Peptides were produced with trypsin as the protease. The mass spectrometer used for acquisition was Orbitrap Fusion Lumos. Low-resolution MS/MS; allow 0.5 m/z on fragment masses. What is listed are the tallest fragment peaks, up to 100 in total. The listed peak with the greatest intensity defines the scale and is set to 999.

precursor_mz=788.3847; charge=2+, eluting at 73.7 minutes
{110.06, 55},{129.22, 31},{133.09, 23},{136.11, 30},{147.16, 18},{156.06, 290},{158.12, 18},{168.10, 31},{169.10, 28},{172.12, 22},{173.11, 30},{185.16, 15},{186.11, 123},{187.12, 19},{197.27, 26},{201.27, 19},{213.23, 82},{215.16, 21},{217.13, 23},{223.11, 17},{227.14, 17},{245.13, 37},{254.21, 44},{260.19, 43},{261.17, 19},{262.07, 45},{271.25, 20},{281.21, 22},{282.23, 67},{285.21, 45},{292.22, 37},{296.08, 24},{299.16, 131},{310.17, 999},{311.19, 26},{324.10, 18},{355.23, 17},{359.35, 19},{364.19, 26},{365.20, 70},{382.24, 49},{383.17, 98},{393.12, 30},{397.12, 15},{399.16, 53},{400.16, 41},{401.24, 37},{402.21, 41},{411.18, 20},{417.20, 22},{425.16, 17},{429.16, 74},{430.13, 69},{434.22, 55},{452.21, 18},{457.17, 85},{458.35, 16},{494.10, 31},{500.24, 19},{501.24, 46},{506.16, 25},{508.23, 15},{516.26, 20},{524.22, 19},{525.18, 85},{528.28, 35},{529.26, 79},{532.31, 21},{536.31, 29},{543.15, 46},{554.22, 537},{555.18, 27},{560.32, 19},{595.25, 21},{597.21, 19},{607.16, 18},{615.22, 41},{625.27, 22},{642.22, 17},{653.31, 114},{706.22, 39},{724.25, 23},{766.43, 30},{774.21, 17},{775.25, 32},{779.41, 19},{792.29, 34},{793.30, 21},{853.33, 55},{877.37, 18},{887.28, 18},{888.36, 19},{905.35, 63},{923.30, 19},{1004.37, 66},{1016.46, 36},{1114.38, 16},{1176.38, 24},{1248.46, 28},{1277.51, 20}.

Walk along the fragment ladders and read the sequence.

The precursor, m/z 788.3847 with charge state 2+, has neutral mass 1574.755 Da.

y series, C-terminal end first, starting from the mass of water plus a proton (19.018):
y1 156.06: +137.04 = H
y2 213.23: +57.17 = G
y3 310.17: +96.94 = P
y4 457.17: +147.00 = F
y5 554.22: +97.05 = P
y6 653.31: +99.09 = V
y7 766.43: +113.12 = L/I
y9 1016.46: +250.03 = possibly H + L/I, or S + Y
y11 1277.51: +261.05 = possibly C(+57.02) + T, or F + N, or M(+15.99) + N
How far from the last y ion to MH+? 298.25 = an unread stretch

b series | from N-terminus | start H+ (1.007):
b2 186.11: +185.10 = possibly A + N, or G + K/Q
b3 299.16: +113.05 = L/I
b4 400.16: +101.00 = T

From b 400.16, y 1016.46 and the neutral mass: 160.15 = C(+57.02)

That gives <gap 185.10>LTC(cam)<gap 250.03>LVPFPGH; these steps do not settle the rest. L = Leu or Ile.

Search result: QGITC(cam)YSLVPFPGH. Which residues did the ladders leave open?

185.10 Da is QG, whose residues add up to 185.080.
250.03 Da is YS, whose residues add up to 250.095.
Its calculated mass is 1574.755 Da, and the precursor gives 1574.755.

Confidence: 99%
Peak annotations: imm(H) 110.06, imm(Y) 136.11, y1 156.06, b2-H2O 168.10, b2 186.11, y2 213.23, a3 271.25, b3-H2O 281.21, b3-NH3 282.23, y3-H2O 292.22, b3 299.16, y3 310.17, b4-H2O 382.24, b4-NH3 383.17, b4 400.16, y4 457.17, y4 13C 458.35, a5 532.31, y5-H2O 536.31, b5-NH3 543.15, y5 554.22, y5 13C 555.18, y6 653.31, b6-NH3 706.22, y7 766.43, b7-H2O 792.29, b8-H2O 905.35, b9-H2O 1004.37, y9 1016.46, y11 1277.51